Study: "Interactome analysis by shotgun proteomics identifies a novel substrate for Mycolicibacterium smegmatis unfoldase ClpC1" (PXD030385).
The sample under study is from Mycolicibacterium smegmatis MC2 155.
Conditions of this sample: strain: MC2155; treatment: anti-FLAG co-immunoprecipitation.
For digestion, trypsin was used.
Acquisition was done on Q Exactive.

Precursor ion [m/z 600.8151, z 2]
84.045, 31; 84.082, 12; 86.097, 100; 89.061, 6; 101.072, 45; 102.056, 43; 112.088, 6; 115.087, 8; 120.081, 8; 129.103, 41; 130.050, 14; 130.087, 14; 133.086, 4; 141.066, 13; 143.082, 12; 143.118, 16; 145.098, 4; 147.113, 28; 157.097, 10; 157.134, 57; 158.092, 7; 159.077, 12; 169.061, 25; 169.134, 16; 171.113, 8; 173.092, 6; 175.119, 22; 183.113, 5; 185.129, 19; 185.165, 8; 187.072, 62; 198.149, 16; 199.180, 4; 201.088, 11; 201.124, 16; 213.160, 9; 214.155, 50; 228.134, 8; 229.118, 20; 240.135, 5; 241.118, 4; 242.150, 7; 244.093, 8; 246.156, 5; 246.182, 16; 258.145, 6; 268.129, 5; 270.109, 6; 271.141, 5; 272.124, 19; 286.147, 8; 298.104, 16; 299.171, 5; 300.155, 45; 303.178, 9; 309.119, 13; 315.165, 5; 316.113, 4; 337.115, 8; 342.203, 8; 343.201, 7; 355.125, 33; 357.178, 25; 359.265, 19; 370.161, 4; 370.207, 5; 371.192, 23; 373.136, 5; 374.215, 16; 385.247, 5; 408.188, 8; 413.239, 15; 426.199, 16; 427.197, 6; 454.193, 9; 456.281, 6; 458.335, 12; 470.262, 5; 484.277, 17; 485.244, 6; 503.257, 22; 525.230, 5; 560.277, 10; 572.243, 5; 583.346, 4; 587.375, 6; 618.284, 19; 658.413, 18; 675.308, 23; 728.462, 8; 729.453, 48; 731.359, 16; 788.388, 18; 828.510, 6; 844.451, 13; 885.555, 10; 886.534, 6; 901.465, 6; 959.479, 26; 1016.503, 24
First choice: DAALVELDQAR - 85% or DALAVELDQAR - 10%
Matched intensity: 30%
Cleavages seen: 6 of 10
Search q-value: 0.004
Protein match: Uncharacterized protein (MSMEG_4306, A0R095)
Protein's organism: Mycolicibacterium smegmatis
Observed mass: 1199.616 Da
Fragment assignments for the first candidate:
175.119,y1 +R
246.156,y2 +A
374.215,y3 +Q
187.072,b2 +DA
371.192,b4 +AL
470.262,b5 +V
158.092,y1-NH3
169.061,b2-H2O
159.077,a2
343.201,a4
342.203,internal LVE
357.178,internal LDQ
413.239,internal ALVE
84.045,imm(E-H2O)
86.097,imm(L/I)
101.072,imm(Q)
102.056,imm(E)
112.088,imm(R-NH3)